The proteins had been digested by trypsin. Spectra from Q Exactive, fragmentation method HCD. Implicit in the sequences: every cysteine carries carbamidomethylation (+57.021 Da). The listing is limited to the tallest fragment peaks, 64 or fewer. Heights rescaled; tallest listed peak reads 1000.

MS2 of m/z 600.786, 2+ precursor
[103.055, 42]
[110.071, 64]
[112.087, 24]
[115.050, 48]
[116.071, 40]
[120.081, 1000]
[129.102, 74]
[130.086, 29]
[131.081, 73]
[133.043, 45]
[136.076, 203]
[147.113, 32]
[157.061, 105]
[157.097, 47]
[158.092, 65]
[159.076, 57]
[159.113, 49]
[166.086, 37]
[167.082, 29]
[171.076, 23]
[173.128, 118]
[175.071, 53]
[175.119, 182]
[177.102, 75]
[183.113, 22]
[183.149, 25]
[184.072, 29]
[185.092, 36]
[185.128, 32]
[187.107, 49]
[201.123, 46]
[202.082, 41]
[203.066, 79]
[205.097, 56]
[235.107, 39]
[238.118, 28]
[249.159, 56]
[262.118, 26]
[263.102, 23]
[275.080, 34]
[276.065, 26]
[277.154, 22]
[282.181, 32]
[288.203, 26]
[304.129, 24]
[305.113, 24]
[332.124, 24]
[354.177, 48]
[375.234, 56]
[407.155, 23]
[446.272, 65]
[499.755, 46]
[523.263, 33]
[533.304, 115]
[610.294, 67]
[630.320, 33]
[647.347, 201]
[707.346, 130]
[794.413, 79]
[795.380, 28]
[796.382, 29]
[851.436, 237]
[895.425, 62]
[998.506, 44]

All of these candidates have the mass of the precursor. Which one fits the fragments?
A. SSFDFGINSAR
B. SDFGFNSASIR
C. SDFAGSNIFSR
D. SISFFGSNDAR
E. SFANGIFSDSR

Answer B: SDFGFNSASIR. b and y ions matched: 2 for A, 12 for B, 5 for C, 2 for D and 3 for E.

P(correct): 99%
Peak identities: 112.087 [R-NH3 immonium] | 120.081 [F immonium] | 131.081 [int(SA-CO)] | 158.092 [y1-NH3] | 159.076 [int(SA)] | 173.128 [int(SI-CO)] | 175.071 [a2] | 175.119 [y1] | 177.102 [int(FG-CO)] | 183.113 [int(SI-H2O)] | 184.072 [int(NS-H2O)] | 201.123 [int(SI)] | 202.082 [int(NS)] | 203.066 [b2] | 205.097 [int(FG)] | 235.107 [int(DF-CO)] | 262.118 [int(FN)] | 263.102 [int(DF)] | 288.203 [y2] | 332.124 [b3-H2O] | 375.234 [y3] | 407.155 [b4] | 446.272 [y4] | 499.755 [y9²⁺] | 533.304 [y5] | 630.320 [y6-NH3] | 647.347 [y6] | 794.413 [y7] | 851.436 [y8] | 998.506 [y9]